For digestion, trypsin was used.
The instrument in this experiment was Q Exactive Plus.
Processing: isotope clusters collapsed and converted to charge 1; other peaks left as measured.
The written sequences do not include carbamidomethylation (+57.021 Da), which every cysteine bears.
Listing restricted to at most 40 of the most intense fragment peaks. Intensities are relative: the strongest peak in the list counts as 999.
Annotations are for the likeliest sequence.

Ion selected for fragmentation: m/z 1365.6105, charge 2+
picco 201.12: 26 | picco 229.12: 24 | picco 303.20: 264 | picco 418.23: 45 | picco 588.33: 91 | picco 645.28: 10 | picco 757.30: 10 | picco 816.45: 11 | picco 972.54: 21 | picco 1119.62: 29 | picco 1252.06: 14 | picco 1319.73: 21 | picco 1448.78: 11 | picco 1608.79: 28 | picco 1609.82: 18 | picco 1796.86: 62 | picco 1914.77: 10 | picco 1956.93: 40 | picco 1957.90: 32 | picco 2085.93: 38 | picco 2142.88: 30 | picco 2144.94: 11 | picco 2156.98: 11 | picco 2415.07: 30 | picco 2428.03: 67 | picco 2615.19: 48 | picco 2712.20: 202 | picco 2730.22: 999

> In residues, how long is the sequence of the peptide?
25 amino acid residues.

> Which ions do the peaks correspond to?
303.20 [y3 +GVK] | 418.23 [y4 +D] | 588.33 [y6 +GL] | 816.45 [y8 +VE] | 972.54 [y9 +R] | 1119.62 [y10 +F] | 1319.73 [y12 +TV] | 1448.78 [y13 +E] | 1608.79 [y14 +C] | 1796.86 [y16 +GM] | 1956.93 [y17 +C] | 2085.93 [y18 +E] | 2156.98 [y19 +A] | 2415.07 [y22 +SGN] | 2615.19 [y24 +LS] | 229.12 [b2 +DL] | 645.28 [b7] | 1914.77 [b17] | 2142.88 [b19 +VE] | 2428.03 [b22 +GLD] | 757.30 [b8-NH3] | 201.12 [a2] | 2730.22 [parent]

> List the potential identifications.
DLSSGNAECGMCETVFRVEGLDGVK 99%

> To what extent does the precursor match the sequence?
Since the calculated m/z is 1365.6120, the error works out to -1.1 ppm.

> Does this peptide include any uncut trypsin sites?
Number missed: 1, directly after R17.

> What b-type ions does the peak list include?
b2, b7, b17, b19 and b22.